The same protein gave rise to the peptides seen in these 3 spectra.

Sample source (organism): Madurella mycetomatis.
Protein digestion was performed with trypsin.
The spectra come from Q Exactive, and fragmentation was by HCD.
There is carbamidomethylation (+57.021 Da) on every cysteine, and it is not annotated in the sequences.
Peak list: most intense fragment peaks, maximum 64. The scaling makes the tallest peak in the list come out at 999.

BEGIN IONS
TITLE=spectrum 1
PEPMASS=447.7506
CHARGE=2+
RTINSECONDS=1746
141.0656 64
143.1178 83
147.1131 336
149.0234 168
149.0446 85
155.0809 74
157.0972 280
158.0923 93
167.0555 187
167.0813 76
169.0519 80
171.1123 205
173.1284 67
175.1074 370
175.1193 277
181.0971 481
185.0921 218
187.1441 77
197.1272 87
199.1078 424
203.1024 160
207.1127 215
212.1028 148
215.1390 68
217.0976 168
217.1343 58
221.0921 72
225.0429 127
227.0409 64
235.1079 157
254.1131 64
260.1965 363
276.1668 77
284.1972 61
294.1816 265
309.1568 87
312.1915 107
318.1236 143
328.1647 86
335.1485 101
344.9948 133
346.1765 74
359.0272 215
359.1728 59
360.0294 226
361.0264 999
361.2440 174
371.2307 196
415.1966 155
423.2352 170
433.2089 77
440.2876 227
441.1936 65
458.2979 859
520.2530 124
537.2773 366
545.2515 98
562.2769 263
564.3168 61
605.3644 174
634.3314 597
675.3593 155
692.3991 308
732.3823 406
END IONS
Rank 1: TTSFPTIK
Posterior probability: 0.99
Peak annotations: {"147.1131": "y1", "175.1074": "a2", "185.0921": "b2-18", "203.1024": "b2", "260.1965": "y2", "294.1816": "y5-18^2", "312.1915": "int(PTI)", "328.1647": "int(FPT-18)", "346.1765": "int(FPT)", "361.2440": "y3", "433.2089": "int(TSFP)", "440.2876": "y4-18", "458.2979": "y4", "605.3644": "y5", "692.3991": "y6"}

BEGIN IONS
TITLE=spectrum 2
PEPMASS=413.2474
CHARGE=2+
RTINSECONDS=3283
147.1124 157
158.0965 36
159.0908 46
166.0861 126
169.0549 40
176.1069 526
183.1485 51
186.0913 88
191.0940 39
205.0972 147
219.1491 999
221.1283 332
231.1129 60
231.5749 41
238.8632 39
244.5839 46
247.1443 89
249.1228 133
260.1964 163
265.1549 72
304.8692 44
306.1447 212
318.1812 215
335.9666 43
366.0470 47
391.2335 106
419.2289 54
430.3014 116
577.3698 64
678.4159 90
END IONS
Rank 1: FTFGLIK
Posterior probability: 0.99
Peak annotations: {"147.1124": "y1", "221.1283": "a2", "231.1129": "b2-18", "249.1228": "b2", "260.1964": "y2", "306.1447": "int(TFG)", "318.1812": "int(FGL)", "419.2289": "int(TFGL)", "430.3014": "y4", "577.3698": "y5", "678.4159": "y6"}

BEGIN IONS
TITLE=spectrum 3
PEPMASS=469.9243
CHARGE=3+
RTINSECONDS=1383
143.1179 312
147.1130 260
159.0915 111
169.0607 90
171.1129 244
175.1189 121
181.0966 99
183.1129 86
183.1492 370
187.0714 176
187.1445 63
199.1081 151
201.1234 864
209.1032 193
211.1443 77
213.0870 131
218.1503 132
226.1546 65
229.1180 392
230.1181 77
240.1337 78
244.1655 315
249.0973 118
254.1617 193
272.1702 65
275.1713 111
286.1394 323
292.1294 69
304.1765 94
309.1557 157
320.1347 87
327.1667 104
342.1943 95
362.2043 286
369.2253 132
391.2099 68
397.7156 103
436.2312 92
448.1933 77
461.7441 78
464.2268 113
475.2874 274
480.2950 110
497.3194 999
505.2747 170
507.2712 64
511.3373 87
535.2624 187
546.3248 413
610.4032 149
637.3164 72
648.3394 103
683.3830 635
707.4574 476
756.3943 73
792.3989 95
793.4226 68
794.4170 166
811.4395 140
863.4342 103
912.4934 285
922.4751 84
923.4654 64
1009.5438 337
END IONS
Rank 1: VEGIPTQHALSGAK
Posterior probability: 0.99
Peak annotations: {"143.1179": "int(GI-28)", "147.1130": "y1", "169.0607": "int(EG-18)", "171.1129": "int(GI)", "181.0966": "int(PT-18)", "183.1492": "int(IP-28)", "187.0714": "int(EG)", "199.1081": "int(PT)", "201.1234": "a2", "209.1032": "int(HA)", "211.1443": "int(IP)", "218.1503": "y2", "229.1180": "b2", "275.1713": "y3", "286.1394": "b3", "309.1557": "int(PTQ-18)", "327.1667": "int(PTQ)", "342.1943": "y7^2", "362.2043": "y4", "397.7156": "y8-17^2", "464.2268": "int(PTQH)", "475.2874": "y5", "505.2747": "y10^2", "535.2624": "int(PTQHA)", "546.3248": "y6", "683.3830": "y7", "794.4170": "y8-17", "811.4395": "y8", "912.4934": "y9", "1009.5438": "y10"}

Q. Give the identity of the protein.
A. sphingolipid C(9)-methyltransferase (MMYC01_203310, A0A175W8H5).

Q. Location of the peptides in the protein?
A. TTSFPTIK (37-44), FTFGLIK (178-184), VEGIPTQHALSGAK (487-500).

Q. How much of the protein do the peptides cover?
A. The coverage comes to 29 of 524 residues, or 6%.